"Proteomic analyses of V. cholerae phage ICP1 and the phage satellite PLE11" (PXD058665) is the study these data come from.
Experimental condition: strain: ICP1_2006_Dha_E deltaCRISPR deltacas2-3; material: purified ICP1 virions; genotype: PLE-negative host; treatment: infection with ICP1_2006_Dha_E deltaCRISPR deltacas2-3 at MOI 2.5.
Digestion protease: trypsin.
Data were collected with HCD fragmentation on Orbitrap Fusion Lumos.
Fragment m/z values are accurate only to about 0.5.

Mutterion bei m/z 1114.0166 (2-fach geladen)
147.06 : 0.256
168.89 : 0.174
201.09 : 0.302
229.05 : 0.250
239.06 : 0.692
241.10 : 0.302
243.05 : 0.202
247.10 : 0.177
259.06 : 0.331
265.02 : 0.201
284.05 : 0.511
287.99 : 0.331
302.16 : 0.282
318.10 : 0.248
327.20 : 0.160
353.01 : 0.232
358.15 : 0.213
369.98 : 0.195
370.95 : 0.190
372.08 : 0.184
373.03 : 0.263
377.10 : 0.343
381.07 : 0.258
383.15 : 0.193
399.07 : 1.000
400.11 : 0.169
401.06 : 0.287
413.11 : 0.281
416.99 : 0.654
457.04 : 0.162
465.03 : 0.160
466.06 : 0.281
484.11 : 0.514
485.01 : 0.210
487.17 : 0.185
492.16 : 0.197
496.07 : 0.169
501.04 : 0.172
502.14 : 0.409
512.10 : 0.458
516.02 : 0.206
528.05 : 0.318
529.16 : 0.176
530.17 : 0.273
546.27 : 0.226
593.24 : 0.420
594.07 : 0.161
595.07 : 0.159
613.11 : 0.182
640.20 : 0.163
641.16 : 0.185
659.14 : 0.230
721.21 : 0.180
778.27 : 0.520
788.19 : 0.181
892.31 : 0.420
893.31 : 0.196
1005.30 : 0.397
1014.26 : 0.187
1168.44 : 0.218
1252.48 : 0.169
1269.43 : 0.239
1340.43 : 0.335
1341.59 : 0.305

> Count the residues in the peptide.
The peptide is 20 residues long.

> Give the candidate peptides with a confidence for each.
EGDDIEEVATYINGQTDMVK, very high

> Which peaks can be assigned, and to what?
147.06 = y1, 168.89 = b2-H2O, 229.05 = y2-NH3, 284.05 = b3-H2O, 377.10 = y3, 399.07 = b4-H2O, 400.11 = b4-H2O isotope, 416.99 = b4, 492.16 = y4, 502.14 = a5, 512.10 = b5-H2O, 530.17 = b5, 593.24 = y5, 594.07 = y5 isotope, 641.16 = b6-H2O, 659.14 = b6, 721.21 = y6, 778.27 = y7, 788.19 = b7, 892.31 = y8, 893.31 = y8 isotope, 1005.30 = y9, 1168.44 = y10, 1252.48 = y11-NH3, 1269.43 = y11, 1340.43 = y12, 1341.59 = y12 isotope

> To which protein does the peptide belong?
Flagellin D (flaD, P0C6C6, Vibrio cholerae), residues 215 to 234.

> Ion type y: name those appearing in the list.
y1, y3, y4, y5, y6, y7, y8, y9, y10, y11 and y12.

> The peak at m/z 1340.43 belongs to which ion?
At m/z 1340.43 the ion is y12, which denotes the last 12 residues (ATYINGQTDMVK), charge 1+.

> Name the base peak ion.
Ion b4-H2O is the peak at m/z 399.07: the first 4 residues (EGDD), charge 1+ after loss of water.